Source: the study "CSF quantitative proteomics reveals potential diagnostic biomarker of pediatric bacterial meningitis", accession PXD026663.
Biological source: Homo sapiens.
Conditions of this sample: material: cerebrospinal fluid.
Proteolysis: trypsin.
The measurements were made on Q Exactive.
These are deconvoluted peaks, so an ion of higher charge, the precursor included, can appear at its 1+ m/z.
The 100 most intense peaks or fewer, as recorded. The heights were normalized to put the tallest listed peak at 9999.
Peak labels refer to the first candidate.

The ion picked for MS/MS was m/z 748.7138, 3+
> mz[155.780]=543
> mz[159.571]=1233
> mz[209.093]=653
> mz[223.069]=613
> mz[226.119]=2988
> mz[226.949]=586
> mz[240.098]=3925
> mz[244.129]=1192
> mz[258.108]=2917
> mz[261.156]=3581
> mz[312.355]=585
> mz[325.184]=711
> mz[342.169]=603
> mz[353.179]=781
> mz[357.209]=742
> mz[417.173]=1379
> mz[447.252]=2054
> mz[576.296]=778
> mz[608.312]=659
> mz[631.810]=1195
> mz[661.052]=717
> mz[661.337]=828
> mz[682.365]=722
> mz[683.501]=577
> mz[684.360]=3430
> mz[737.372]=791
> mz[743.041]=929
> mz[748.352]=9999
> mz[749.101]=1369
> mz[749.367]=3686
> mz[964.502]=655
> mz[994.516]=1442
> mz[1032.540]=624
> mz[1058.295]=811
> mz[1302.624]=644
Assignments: 240.098 b2-H2O; 244.129 y2-NH3; 258.108 b2; 261.156 y2; 353.179 b3-H2O; 357.209 internal-LDK; 447.252 y4; 576.296 y5; 608.312 y10++; 631.810 b11-H2O++; 743.041 prec-NH3+++; 964.502 y8; 1302.624 y11
What it could be:
1. EQLDKIQSSHNFQLESVNK (fairly confident)
Formula: C96H154N28O34 | Monoisotopic mass: 2243.1182 Da | Intensity explained: 36% | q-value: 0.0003 | Source protein: Golgi membrane protein 1 (GOLM1, Q8NBJ4) | Taxon: Homo sapiens